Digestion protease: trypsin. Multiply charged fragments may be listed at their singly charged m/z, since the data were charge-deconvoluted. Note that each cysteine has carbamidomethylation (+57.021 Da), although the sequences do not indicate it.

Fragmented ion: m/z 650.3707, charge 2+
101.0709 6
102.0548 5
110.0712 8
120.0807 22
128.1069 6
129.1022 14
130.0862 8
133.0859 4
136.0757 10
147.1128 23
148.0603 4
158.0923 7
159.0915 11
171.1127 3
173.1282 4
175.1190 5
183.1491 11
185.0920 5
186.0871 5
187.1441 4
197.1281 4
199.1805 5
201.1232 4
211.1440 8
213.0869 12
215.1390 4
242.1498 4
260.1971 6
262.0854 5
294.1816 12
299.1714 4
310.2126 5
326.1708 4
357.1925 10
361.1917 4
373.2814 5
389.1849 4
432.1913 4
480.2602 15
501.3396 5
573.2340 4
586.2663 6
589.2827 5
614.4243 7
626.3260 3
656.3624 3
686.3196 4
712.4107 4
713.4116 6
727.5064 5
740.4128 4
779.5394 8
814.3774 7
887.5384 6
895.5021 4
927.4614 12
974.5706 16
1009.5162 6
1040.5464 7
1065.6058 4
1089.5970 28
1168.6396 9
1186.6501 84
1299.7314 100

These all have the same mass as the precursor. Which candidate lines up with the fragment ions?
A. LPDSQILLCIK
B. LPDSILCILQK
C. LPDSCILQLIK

Selected: C, LPDSCILQLIK. Matched b and y ions by option: 9 for A, 8 for B and 16 for C.

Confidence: very high
Ions assigned:
m/z 101.0709: immonium Q
m/z 129.1022: y1-H2O
m/z 130.0862: y1-NH3
m/z 147.1128: y1
m/z 183.1491: a2
m/z 211.1440: b2
m/z 260.1971: y2
m/z 326.1708: b3
m/z 373.2814: y3
m/z 501.3396: y4
m/z 573.2340: b5
m/z 614.4243: y5
m/z 686.3196: b6
m/z 727.5064: y6
m/z 887.5384: y7
m/z 927.4614: b8
m/z 974.5706: y8
m/z 1040.5464: b9
m/z 1089.5970: y9
m/z 1168.6396: y10-H2O
m/z 1186.6501: y10
m/z 1299.7314: parent